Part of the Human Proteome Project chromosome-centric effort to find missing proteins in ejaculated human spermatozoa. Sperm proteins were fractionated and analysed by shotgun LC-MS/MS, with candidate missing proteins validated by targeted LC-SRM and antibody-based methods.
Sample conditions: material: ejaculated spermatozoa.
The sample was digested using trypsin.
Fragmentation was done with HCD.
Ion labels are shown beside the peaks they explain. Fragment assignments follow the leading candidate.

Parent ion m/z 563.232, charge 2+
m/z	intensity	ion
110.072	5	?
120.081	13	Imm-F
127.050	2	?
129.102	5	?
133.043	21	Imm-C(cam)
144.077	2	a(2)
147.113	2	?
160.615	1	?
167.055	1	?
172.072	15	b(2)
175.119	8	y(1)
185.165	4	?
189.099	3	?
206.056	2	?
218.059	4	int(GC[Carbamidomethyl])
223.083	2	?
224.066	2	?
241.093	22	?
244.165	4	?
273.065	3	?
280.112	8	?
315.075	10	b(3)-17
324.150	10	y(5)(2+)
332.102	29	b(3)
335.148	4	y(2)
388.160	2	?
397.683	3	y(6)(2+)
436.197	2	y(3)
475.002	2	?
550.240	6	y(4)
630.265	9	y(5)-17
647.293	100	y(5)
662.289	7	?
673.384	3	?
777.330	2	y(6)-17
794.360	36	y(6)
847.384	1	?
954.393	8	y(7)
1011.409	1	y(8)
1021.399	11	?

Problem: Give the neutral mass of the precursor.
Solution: 1124.449 Da [(m/z − 1.00728) × 2].

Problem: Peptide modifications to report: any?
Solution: Yes, it is modified: carbamidomethylation on C3 and carbamidomethylation on C8.

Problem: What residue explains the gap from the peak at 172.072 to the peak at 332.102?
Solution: Measured gap 160.030 versus residue mass 160.031: a match to cysteine (C) with carbamidomethylation.

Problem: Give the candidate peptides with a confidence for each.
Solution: NGC[Carbamidomethyl]FPNTC[Carbamidomethyl]R [0.99]